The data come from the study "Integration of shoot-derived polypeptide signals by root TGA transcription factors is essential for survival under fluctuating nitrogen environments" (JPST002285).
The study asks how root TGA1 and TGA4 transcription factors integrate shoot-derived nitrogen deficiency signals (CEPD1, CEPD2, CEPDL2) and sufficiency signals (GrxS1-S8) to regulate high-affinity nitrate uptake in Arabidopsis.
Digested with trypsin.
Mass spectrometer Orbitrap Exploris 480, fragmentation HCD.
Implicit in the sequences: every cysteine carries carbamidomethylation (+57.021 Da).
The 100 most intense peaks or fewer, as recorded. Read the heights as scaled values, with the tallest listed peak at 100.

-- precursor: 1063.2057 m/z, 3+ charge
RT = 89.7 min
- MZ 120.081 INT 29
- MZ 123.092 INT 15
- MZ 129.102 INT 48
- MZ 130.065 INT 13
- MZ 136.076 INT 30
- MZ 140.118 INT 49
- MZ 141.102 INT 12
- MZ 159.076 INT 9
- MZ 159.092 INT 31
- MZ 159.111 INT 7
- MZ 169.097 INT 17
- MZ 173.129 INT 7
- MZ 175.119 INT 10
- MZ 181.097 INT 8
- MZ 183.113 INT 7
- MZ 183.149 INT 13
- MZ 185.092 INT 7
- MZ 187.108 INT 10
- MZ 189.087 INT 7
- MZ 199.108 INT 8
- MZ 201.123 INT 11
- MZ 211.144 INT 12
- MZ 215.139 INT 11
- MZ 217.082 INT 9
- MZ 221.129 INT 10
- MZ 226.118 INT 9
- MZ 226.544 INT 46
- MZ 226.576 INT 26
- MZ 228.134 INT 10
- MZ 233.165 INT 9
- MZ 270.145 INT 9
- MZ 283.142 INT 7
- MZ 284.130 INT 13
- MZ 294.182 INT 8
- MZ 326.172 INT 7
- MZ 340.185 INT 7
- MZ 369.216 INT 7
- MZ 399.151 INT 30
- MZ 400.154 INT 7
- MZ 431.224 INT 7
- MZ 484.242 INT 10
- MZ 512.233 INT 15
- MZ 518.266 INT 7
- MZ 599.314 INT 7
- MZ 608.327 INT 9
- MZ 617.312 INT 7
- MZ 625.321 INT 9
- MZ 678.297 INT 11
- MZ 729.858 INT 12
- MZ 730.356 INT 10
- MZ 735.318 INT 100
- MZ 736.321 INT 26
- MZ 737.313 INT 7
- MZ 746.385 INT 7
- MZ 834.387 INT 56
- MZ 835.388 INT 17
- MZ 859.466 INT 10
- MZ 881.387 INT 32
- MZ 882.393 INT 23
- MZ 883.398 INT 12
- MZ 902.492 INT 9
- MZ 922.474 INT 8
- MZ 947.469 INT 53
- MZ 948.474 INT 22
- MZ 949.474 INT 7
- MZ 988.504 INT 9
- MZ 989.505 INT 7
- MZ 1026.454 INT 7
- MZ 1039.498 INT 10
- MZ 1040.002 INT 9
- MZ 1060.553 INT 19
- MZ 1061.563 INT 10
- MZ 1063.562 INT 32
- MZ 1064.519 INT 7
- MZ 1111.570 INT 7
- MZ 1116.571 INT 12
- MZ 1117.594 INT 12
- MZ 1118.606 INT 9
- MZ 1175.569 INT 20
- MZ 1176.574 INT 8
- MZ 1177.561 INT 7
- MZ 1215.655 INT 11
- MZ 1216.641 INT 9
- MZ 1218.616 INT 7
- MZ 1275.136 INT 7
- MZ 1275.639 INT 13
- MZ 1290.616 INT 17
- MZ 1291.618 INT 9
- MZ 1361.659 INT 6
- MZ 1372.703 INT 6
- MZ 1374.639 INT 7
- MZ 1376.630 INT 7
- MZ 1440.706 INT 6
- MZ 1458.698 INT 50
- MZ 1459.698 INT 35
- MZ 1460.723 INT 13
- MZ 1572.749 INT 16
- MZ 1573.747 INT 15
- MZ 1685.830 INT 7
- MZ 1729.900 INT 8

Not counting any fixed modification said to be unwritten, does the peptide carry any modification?
Modifications to report: none.

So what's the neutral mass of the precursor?
First m/z − 1.00728, then × 3: 3186.595 Da.

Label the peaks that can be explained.
- y1 +R, 175.119
- y5, 518.266
- y6 +C, 678.297
- y7 +G, 735.318
- y8 +V, 834.387
- y9 +L, 947.469
- y10 +I, 1060.553
- y11 +D, 1175.569
- y12 +D, 1290.616
- y13 +A, 1361.659
- y14 +P, 1458.698
- y14++, 729.858
- y15 +N, 1572.749
- y16 +L, 1685.830
- y26+++, 949.474
- b5, 599.314
- b6 +F, 746.385
- b7 +L, 859.466
- b8 +E, 988.504
- b9 +Q, 1116.571
- b10 +V, 1215.655
- b10++, 608.327
- b15, 1729.900
- y14-H2O, 1440.706
- b2-NH3, 211.144
- b22-NH3++, 1218.616
- int(PA-CO), 141.102
- int(VS-CO), 159.111
- int(PA), 169.097
- int(SL-CO), 173.129
- int(SL-H2O), 183.113
- int(VS), 187.108
- int(SL), 201.123
- int(QV), 228.134
- int(NPA), 283.142
- int(PADD), 399.151
- int(PADDI), 512.233
- int(PADDIL), 625.321
- imm(F), 120.081
- int(PADD) M+1, 400.154
- y14++ M+1, 730.356
- y7 M+1, 736.321
- y8 M+1, 835.388
- y9 M+1, 948.474
- b8 M+1, 989.505
- y10 M+1, 1061.563
- y11 M+1, 1176.574
- y12 M+1, 1291.618
- y14 M+1, 1459.698
- y15 M+1, 1573.747

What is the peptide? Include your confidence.
VKNQEFLEQVSSLLNPADDILVGCQSGAR (secure)